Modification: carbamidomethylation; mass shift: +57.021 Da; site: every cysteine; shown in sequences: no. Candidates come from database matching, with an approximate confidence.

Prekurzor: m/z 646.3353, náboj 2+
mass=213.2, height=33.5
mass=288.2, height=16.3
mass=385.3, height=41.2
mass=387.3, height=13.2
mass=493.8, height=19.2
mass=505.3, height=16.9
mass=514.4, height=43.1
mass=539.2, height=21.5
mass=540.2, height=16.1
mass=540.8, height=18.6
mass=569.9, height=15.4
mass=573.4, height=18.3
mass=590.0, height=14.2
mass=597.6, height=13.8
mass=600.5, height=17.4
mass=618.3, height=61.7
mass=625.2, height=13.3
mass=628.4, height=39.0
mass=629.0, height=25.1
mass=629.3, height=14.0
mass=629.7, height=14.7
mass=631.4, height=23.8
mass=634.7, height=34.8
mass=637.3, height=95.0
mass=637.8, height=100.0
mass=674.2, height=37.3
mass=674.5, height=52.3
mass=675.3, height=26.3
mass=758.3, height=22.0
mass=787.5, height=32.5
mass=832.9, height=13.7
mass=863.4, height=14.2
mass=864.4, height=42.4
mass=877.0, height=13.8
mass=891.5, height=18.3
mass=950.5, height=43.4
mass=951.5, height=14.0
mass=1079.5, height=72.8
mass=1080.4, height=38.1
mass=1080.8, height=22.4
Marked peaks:
mz,ion
213.2,b(2)
288.2,y(2)
385.3,y(3)
505.3,b(4)
514.4,y(4)
540.8,y(8)^2
590.0,y(9)^2
618.3,b(5)
637.8,prec-H2O^2
674.5,y(5)
675.3,y(5) isotope
787.5,y(6)
950.5,y(7)
951.5,y(7) isotope
1079.5,y(8)
1080.4,y(8) isotope
Proposed sequence: IVEYLCEPLR
How sure: firm, 99%
Formula: C58H94N14O17S; Theoretical neutral mass: 1290.6642 Da; Intensity explained: 52%; Cleavages seen: 8 of 9; Protein match: Beta-adaptin appendage C-terminal subdomain domain-containing protein (AB1Y20_007749, A0AB34IUV0); Position in protein: 132-141; Observed mass: 1290.656 Da; Order not fixed by the main ion series: L9-R10

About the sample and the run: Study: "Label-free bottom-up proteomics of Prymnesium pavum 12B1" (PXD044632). Sample: Prymnesium parvum. Lyophilized cells lysed in urea/SDS buffer, sonicated, reduced (DTT), alkylated (IAA), trypsin digested; nanoLC C18 (150 mm) 183-min gradient, Orbitrap Fusion positive mode, data-dependent HCD with ion-trap MS2. The proteins had been digested by trypsin. Acquired on Orbitrap Fusion with CID. The fragment scans are low resolution (about ±0.5 m/z).